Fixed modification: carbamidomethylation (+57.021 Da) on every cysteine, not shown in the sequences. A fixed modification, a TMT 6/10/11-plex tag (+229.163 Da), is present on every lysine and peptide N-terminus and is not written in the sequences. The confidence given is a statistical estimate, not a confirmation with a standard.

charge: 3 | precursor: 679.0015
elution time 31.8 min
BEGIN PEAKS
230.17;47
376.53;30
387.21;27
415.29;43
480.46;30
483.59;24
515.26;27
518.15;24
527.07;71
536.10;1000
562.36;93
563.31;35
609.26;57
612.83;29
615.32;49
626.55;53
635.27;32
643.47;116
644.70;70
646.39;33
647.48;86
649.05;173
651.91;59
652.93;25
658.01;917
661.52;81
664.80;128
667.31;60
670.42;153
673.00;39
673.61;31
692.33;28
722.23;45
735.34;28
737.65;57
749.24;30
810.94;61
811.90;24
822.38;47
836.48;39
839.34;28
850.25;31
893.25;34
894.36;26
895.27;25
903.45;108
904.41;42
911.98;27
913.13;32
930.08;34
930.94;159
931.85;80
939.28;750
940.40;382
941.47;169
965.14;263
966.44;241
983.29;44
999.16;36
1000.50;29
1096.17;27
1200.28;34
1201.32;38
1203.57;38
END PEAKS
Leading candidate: GQFCQDCASGYKR
Est. probability: 99%
Mods: only the fixed ones | Intensity explained: 25% | Backbone bonds with an ion: 5 of 12 | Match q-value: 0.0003 | Protein: Laminin subunit gamma-2 (LAMC2, Q13753) | Taxon: Homo sapiens | Observed mass: 2033.983 Da
Peak annotations: a2 387.21; b2 415.29; y7^2 536.10; b3 562.36; b4 722.23; y11^2 810.94; b12^2 930.94; b6 965.14

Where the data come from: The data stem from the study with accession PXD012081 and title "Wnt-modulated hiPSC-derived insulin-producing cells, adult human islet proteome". The sample is from Homo sapiens. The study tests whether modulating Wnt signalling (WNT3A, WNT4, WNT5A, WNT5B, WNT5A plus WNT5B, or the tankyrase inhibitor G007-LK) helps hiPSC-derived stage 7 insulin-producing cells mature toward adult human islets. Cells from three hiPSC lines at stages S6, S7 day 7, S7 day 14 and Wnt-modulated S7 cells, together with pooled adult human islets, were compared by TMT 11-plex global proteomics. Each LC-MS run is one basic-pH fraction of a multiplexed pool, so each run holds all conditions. Sample conditions: run type: fraction series; material: hiPSC-derived pancreatic endocrine cells and adult pancreatic islets (mixed in TMT pool); extract: basic pH reversed-phase peptide fraction. The peptides result from digestion with trypsin. MS2 spectra: CID, acquired on Orbitrap Fusion. Fragment tolerance: 0.5 m/z.